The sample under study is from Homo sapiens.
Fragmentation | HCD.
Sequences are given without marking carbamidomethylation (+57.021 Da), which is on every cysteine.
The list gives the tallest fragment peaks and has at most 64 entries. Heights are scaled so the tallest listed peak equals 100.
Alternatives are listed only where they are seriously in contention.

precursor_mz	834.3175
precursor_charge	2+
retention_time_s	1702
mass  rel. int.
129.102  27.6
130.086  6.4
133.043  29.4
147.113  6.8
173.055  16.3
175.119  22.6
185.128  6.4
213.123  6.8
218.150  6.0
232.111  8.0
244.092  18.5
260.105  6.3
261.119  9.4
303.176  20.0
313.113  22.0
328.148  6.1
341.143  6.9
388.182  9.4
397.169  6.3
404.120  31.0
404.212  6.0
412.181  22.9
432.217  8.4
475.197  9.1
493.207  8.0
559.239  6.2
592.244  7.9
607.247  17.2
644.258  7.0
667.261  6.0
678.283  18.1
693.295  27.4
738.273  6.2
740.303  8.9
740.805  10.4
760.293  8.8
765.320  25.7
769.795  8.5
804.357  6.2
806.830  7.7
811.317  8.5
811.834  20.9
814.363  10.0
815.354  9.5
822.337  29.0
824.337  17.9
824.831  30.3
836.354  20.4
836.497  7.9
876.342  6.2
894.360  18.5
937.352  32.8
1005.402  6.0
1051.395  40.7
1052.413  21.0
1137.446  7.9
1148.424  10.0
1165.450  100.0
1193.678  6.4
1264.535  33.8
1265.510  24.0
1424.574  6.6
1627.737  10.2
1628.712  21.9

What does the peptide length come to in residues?
14 residues in total.

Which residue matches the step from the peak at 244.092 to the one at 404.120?
A residue mass of 160.031, that of cysteine (C) with carbamidomethylation, matches the observed gap of 160.028.

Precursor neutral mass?
Computed: 1666.620 Da. Method: (m/z − 1.00728) × 2.

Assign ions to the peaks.
y(1) +R = 175.12 | y(2) +Q = 303.18 | y(3) +E = 432.22 | y(4) +C = 592.24 | y(5) +T = 693.30 | y(6) +E = 822.34 | y(7) +D = 937.35 | y(8) +N = 1051.40 | y(9) +N = 1165.45 | y(10) +V = 1264.54 | b(2) +DG = 173.06 | b(3) +A = 244.09 | b(4) +C = 404.12 | y(9)-NH3 = 1148.42 | internal CV-CO = 232.11 | internal CV = 260.11 | Imm-C(cam) = 133.04

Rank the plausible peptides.
DGACVNNDETCEQR (very likely)

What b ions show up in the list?
b2, b3 and b4.

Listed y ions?
y1, y2, y3, y4, y5, y6, y7, y8, y9 and y10.

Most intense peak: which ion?
m/z 1165.450 is y(9): the last 9 residues (NNDETCEQR), charge 1+.